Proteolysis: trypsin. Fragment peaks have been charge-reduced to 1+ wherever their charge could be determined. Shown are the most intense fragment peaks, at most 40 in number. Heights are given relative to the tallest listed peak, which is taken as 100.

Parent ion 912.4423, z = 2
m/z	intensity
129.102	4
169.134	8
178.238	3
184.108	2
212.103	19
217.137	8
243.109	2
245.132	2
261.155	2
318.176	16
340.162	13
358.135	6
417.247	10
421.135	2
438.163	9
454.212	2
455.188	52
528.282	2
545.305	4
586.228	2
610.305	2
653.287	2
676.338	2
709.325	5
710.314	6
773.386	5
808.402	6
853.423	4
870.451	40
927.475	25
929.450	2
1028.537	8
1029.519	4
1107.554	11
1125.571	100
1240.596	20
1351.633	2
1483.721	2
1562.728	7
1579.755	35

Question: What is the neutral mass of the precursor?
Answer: It is 1822.870 Da, since (m/z − 1.00728) × 2 gives that value.

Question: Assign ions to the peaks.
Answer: 261.16 y(2); 318.18 y(3); 417.25 y(4); 545.31 y(5); 676.34 y(6); 773.39 y(7); 870.45 y(8); 927.48 y(9); 1125.57 y(11); 1240.60 y(12); 1579.76 y(15); 245.13 b(2); 129.10 y(1)-H2O; 528.28 y(5)-NH3; 853.42 y(8)-NH3; 1107.55 y(11)-H2O; 1351.63 y(13)-NH3; 1562.73 y(15)-NH3; 217.14 a(2); 184.11 PN-CO internal; 212.10 PN internal; 243.11 NQ internal; 340.16 PNQ internal; 358.14 NQD internal; 454.21 PPMQ internal; 455.19 PNQD internal; 610.31 PPMQVG internal; 653.29 PNQDPT internal

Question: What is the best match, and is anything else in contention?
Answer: IMPNQDPTGPPMQVGNK, probability 0.99